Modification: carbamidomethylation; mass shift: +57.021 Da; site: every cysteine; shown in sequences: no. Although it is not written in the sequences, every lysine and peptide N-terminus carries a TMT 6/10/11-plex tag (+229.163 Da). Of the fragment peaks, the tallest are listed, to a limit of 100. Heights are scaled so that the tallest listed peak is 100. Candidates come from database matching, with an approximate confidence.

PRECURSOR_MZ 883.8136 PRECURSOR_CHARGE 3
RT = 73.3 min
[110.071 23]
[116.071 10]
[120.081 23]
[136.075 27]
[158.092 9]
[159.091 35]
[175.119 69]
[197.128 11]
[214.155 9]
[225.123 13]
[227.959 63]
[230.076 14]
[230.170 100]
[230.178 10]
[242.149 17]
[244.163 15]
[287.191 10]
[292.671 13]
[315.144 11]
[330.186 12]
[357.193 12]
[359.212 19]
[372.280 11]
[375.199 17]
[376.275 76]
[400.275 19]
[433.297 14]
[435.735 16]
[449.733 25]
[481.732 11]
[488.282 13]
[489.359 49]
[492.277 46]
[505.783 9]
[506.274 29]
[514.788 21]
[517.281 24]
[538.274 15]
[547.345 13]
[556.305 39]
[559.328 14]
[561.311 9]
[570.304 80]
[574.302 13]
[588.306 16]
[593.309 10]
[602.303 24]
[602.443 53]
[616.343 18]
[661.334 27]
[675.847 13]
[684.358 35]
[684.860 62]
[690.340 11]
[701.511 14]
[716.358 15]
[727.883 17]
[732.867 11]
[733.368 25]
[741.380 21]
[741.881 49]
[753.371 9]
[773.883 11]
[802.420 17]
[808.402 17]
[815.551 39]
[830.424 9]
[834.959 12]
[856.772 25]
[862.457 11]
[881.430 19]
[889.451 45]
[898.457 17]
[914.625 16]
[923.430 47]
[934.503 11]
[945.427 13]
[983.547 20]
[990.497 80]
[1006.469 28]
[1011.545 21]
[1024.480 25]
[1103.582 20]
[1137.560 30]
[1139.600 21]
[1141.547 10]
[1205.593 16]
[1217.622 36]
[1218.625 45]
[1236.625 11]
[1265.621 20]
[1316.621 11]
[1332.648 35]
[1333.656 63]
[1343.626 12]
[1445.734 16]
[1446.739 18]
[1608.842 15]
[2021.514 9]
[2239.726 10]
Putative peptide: ATDGSFDTLQNNNQVNVILK (99%)
Modified residues: only the fixed ones | Elemental formula: C109[13C]8H191N29[15N]2O38 | Mass error: +0.5 ppm | Matched intensity: 25% | Bond coverage: 14 of 19 | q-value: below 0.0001 | Protein: RE68558p (CT7856, Q9V4B8) | Protein positions: 858-877 | Protein's organism: Drosophila melanogaster | Neutral mass: 2648.419 Da | Order taken from the database: A1-D3, N11-Q14
Annotation:
mz,ion
120.081,immonium F
230.170,intact tag
376.275,y1
489.359,y2
517.281,b3
574.302,b4
602.443,y3
661.334,b5
701.511,y4
808.402,b6
815.551,y5
914.625,y6
923.430,b7
1006.469,b8-H2O
1024.480,b8
1137.560,b9
1265.621,b10

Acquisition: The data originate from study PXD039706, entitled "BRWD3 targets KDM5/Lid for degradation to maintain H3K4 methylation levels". Sample species: Drosophila melanogaster. Enzyme: trypsin. Acquisition details: instrument Orbitrap Fusion, fragmentation HCD.